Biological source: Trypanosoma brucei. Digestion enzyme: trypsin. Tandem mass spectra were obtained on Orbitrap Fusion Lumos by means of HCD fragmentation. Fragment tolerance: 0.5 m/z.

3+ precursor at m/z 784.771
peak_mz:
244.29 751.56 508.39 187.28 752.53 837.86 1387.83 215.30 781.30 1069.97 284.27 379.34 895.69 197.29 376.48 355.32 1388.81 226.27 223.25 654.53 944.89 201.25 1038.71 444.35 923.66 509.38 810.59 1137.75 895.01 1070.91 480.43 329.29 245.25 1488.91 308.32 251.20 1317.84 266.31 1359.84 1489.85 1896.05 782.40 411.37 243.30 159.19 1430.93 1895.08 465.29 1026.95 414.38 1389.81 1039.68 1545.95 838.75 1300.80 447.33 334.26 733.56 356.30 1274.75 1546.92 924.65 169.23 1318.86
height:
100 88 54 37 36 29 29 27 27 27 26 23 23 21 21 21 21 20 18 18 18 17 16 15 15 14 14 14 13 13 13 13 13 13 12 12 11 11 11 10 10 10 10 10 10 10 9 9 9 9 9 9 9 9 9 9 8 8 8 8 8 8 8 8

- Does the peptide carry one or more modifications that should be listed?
  No, none.

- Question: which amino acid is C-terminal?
  K, lysine.

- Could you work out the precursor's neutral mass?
  2351.291 Da. Working: subtract the proton mass 1.00728 from the m/z, then multiply by 3.

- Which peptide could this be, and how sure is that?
  LTSYVDLPNRDTLLPPIAEPK
Posterior probability: 99%

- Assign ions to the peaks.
  187.28	a2
197.29	b2-H2O
215.30	b2
226.27	y2-H2O
244.29	y2
284.27	b3-H2O
355.32	y3-H2O
376.48	y7^2
444.35	y4
447.33	b4-H2O
465.29	b4
654.53	y6
733.56	y7-H2O
751.56	y7
752.53	y7 iso1
781.30	y14^2
837.86	y15^2
895.01	y16^2
944.89	y17^2
1069.97	y19^2
1274.75	b11
1488.91	b13
1489.85	b13 iso1

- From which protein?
  EF-hand domain-containing protein (Tb03.28C22.770, Q57WB1), residues 45 to 65.

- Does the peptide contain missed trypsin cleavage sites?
  Missed sites: 1, after R10.